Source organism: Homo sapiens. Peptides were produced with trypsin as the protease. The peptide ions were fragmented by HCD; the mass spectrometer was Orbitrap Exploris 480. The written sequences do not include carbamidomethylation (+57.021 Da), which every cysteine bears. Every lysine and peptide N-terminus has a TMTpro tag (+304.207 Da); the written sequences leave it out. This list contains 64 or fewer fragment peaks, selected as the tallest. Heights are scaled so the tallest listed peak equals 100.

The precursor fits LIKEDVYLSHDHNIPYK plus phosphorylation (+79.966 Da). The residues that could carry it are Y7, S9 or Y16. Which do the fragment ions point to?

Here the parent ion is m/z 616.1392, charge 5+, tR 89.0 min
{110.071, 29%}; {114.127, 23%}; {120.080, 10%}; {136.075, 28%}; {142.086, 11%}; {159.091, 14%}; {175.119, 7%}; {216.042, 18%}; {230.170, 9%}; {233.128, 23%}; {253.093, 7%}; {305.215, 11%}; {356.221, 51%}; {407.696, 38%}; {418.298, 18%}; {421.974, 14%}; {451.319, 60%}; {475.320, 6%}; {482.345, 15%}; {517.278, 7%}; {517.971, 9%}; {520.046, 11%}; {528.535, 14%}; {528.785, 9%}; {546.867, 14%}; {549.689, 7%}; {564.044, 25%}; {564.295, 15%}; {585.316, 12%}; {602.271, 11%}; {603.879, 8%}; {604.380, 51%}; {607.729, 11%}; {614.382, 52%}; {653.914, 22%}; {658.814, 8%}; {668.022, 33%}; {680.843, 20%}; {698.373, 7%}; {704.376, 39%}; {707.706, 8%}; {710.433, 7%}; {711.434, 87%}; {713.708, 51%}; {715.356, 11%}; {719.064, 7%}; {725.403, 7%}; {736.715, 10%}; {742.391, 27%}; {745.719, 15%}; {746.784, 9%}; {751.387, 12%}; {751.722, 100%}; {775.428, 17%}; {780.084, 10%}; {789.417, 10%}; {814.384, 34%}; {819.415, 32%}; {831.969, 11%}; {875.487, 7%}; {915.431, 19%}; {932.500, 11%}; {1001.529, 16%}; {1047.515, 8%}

Modification site Y7, peptide LIKEDVY[Phospho]LSHDHNIPYK. The observation of b7++ at 775.428 and b8++ at 831.969 is consistent with Y7 and inconsistent with S9. Judged by y2 at 614.382, y3 at 711.434 and b13+++ at 751.722, the fit is to Y7 and not to Y16.

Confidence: 99%
Fragment assignments: 751.722 b13+++, 711.434 y3, 451.319 y1, 614.382 y2, 713.708 b12+++, 356.221 y3++, 604.380 b5++, 668.022 b11+++, 110.071 immonium H, 136.075 immonium Y, 653.914 b6++, 418.298 b1, 216.042 immonium Y(ph), 775.428 b7++, 1001.529 b11++, 482.345 b3++, 546.867 b4++, 831.969 b8++, 305.215 tag ion, 789.417 b14+++, 875.487 b9++, 253.093 int. HD